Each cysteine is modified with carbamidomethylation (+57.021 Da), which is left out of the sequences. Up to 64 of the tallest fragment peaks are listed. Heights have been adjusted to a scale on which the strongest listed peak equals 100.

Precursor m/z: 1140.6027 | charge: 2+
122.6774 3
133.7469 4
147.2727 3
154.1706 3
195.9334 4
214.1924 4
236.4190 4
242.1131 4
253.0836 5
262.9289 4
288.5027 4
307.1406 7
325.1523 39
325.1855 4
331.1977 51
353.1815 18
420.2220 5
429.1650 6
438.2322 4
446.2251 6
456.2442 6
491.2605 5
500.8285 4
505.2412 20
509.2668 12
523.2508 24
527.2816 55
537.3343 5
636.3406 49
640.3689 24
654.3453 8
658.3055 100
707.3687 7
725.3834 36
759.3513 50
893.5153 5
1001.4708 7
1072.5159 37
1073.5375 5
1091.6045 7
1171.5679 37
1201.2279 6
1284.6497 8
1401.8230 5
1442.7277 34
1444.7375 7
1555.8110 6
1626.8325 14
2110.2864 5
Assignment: (fo)-VAPGSTIALGTLVAEITPDDPSK (leaning, 75%) or VAPGS(fo)TIALGTLVAEITPDDPSK (doubtful, 5%)
The fragments leave the site open.
Neutral mass: 2279.191 Da
Matched peaks (best match):
122.6774 3 n/a
133.7469 4 n/a
147.2727 3 n/a
154.1706 3 n/a
195.9334 4 n/a
214.1924 4 n/a
236.4190 4 n/a
242.1131 4 internal PGS
253.0836 5 n/a
262.9289 4 n/a
288.5027 4 n/a
307.1406 7 n/a
325.1523 39 n/a
325.1855 4 a4
331.1977 51 y3
353.1815 18 b4
420.2220 5 n/a
429.1650 6 n/a
438.2322 4 n/a
446.2251 6 y4
456.2442 6 internal PGSTI
491.2605 5 n/a
500.8285 4 n/a
505.2412 20 n/a
509.2668 12 n/a
523.2508 24 b6-H2O
527.2816 55 internal PGSTIA
537.3343 5 n/a
636.3406 49 b7-H2O
640.3689 24 n/a
654.3453 8 b7
658.3055 100 y6
707.3687 7 b8-H2O
725.3834 36 b8
759.3513 50 y7
893.5153 5 n/a
1001.4708 7 y9
1072.5159 37 y10
1073.5375 5 n/a
1091.6045 7 b12-H2O
1171.5679 37 y11
1201.2279 6 n/a
1284.6497 8 y12
1401.8230 5 n/a
1442.7277 34 y14
1444.7375 7 n/a
1555.8110 6 y15
1626.8325 14 y16
2110.2864 5 n/a

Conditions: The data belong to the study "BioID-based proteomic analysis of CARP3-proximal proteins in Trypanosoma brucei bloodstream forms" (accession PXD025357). Species sampled: Trypanosoma brucei. Sample conditions: material: cells; time: bloodstream form. The enzyme used for digestion was trypsin. The instrument in this experiment was Q Exactive. Peaks come from MaxQuant's processed lists, in which most multiply charged fragments are given as 1+.